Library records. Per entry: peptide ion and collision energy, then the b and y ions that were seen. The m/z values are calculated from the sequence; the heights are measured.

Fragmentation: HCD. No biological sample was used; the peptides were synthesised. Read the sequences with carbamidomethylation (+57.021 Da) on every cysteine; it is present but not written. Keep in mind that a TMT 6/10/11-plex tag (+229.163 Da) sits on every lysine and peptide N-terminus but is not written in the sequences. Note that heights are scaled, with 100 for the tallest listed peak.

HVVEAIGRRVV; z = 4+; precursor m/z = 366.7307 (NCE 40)
-----
[118.086, 1] (y1)
[184.118, 15] (b1^2)
[233.652, 2] (b2^2)
[283.187, 1] (b3^2)
[293.693, 1] (y5^2)
[347.708, 2] (b4^2)
[350.235, 2] (y6^2)
[367.229, 100] (b1)
[373.256, 4] (y3)
[383.226, 1] (b5^2)
[385.753, 10] (y7^2)
[450.275, 27] (y8^2)
[466.298, 19] (b2)
[499.809, 9] (y9^2)
[549.343, 1] (y10^2)
[565.366, 1] (b3)
[694.409, 1] (b4)
[765.446, 1] (b5)
-----

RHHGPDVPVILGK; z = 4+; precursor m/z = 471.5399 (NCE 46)
-----
[310.502, 2] (b6^3)
[330.698, 4] (b3^2)
[359.209, 7] (b4^2)
[376.276, 8] (y1)
[386.271, 4] (b1)
[407.735, 3] (b5^2)
[433.297, 40] (y2)
[465.249, 100] (b6^2)
[514.783, 11] (b7^2)
[523.330, 1] (b2)
[546.381, 16] (y3)
[563.309, 10] (b8^2)
[612.844, 1] (b9^2)
[659.465, 3] (y4)
[717.411, 1] (b4)
[929.490, 7] (b6)
[1028.559, 1] (b7)
-----

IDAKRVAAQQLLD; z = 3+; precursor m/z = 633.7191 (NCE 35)
-----
[134.045, 3] (y1)
[247.129, 19] (y2)
[343.254, 3] (b1)
[443.792, 2] (b4^2)
[458.281, 17] (b2)
[521.842, 3] (b5^2)
[606.895, 3] (b7^2)
[642.414, 5] (b8^2)
[706.443, 30] (b9^2)
[721.438, 13] (y11^2)
[770.472, 100] (b10^2)
[778.952, 3] (y12^2)
[827.014, 40] (b11^2)
-----

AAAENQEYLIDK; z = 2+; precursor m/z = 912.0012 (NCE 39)
-----
[301.207, 45] (b1)
[372.244, 49] (b2)
[376.276, 100] (y1)
[443.282, 34] (b3)
[491.303, 35] (y2)
[572.324, 32] (b4)
[604.387, 20] (y3)
[686.367, 22] (b5)
[717.471, 16] (y4)
[814.426, 18] (b6)
[880.534, 14] (y5)
[943.468, 29] (b7)
[1009.577, 6] (y6)
[1106.532, 18] (b8)
[1137.635, 2] (y7)
[1219.616, 9] (b9)
[1251.678, 3] (y8)
[1332.700, 3] (b10)
[1447.727, 3] (b11)
[1522.795, 1] (y11)
-----

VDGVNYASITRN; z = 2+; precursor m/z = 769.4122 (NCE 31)
-----
[329.239, 38] (b1)
[390.210, 7] (y3)
[444.266, 100] (b2)
[501.287, 17] (b3)
[503.294, 3] (y4)
[590.326, 7] (y5)
[600.355, 21] (b4)
[661.363, 10] (y6)
[703.385, 55] (b11^2)
[714.398, 38] (b5)
[824.426, 10] (y7)
[877.462, 21] (b6)
[938.469, 17] (y8)
[948.499, 24] (b7)
[1035.531, 24] (b8)
[1037.537, 7] (y9)
[1094.559, 76] (y10)
[1148.615, 10] (b9)
[1209.586, 41] (y11)
[1249.663, 7] (b10)
-----

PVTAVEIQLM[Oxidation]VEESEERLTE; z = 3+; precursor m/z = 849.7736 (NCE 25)
-----
[148.060, 16] (y1)
[249.108, 52] (y2)
[518.293, 13] (y4)
[598.376, 10] (b4)
[647.336, 16] (y5)
[697.445, 34] (b5)
[740.845, 13] (y12^2)
[776.378, 24] (y6)
[826.487, 100] (b6)
[863.411, 40] (y7)
[939.571, 69] (b7)
[975.472, 13] (y16^2)
[992.453, 30] (y8)
[1067.630, 62] (b8)
[1093.564, 41] (b17^2)
[1121.496, 71] (y9)
[1150.106, 74] (b18^2)
[1180.714, 31] (b9)
[1200.630, 18] (b19^2)
[1220.564, 46] (y10)
[1327.749, 14] (b10)
[1367.599, 30] (y11)
[1480.684, 14] (y12)
-----

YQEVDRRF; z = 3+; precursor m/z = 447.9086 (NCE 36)
-----
[166.086, 20] (y1)
[239.648, 99] (y3^2)
[297.161, 6] (y4^2)
[322.187, 15] (y2)
[346.696, 37] (y5^2)
[393.234, 74] (b1)
[411.217, 9] (y6^2)
[475.246, 13] (y7^2)
[478.288, 20] (y3)
[510.769, 21] (b6^2)
[521.292, 99] (b2)
[650.335, 100] (b3)
[749.403, 12] (b4)
[864.430, 50] (b5)
-----

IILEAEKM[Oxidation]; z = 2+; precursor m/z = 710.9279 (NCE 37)
-----
[166.053, 3] (y1)
[343.254, 100] (b1)
[456.338, 80] (b2)
[523.311, 7] (y2)
[569.422, 44] (b3)
[628.405, 25] (b7^2)
[652.354, 3] (y3)
[698.465, 63] (b4)
[723.391, 7] (y4)
[769.502, 39] (b5)
[852.433, 7] (y5)
[898.545, 47] (b6)
[965.518, 7] (y6)
[1078.602, 10] (y7)
-----

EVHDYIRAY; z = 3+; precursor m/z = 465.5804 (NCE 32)
-----
[182.081, 4] (y1)
[298.174, 29] (b3^2)
[355.687, 37] (b4^2)
[359.213, 57] (b1)
[409.219, 9] (y3)
[437.219, 7] (b5^2)
[458.281, 100] (b2)
[469.230, 9] (y7^2)
[493.761, 2] (b6^2)
[518.764, 2] (y8^2)
[522.303, 30] (y4)
[595.340, 3] (b3)
[685.367, 50] (y5)
[710.367, 5] (b4)
[800.394, 72] (y6)
[937.453, 3] (y7)
-----

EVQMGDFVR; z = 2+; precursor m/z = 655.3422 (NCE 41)
-----
[175.119, 100] (y1)
[274.187, 10] (y2)
[359.213, 69] (b1)
[421.256, 87] (y3)
[458.281, 42] (b2)
[536.283, 4] (y4)
[586.340, 63] (b3)
[593.304, 10] (y5)
[717.380, 13] (b4)
[724.345, 8] (y6)
[774.402, 8] (b5)
[852.403, 9] (y7)
[889.429, 96] (b6)
[951.472, 27] (y8)
[1036.497, 11] (b7)
-----

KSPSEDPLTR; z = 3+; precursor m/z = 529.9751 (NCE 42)
-----
[175.119, 23] (y1)
[276.167, 3] (y2)
[294.218, 5] (b1^2)
[337.734, 8] (b2^2)
[389.251, 1] (y3)
[429.776, 5] (b4^2)
[486.303, 100] (y4)
[494.297, 10] (b5^2)
[551.811, 62] (b6^2)
[587.428, 2] (b1)
[600.337, 6] (b7^2)
[601.330, 2] (y5)
[656.879, 2] (b8^2)
[914.458, 3] (y8)
[1001.490, 2] (y9)
-----

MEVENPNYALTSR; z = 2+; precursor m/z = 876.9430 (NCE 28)
-----
[490.253, 50] (b2)
[718.364, 50] (b4)
[832.407, 100] (b5)
[921.479, 50] (y8)
[1035.522, 50] (y9)
-----

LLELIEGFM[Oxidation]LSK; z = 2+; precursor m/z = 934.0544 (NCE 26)
-----
[343.254, 45] (b1)
[376.276, 44] (y1)
[456.338, 22] (b2)
[463.308, 37] (y2)
[576.392, 27] (y3)
[585.381, 75] (b3)
[698.465, 76] (b4)
[723.427, 22] (y4)
[811.549, 98] (b5)
[927.517, 69] (y6)
[940.592, 100] (b6)
[997.613, 28] (b7)
[1056.560, 60] (y7)
[1144.682, 23] (b8)
[1169.644, 39] (y8)
[1282.728, 54] (y9)
[1404.801, 22] (b10)
[1411.770, 31] (y10)
[1491.833, 20] (b11)
-----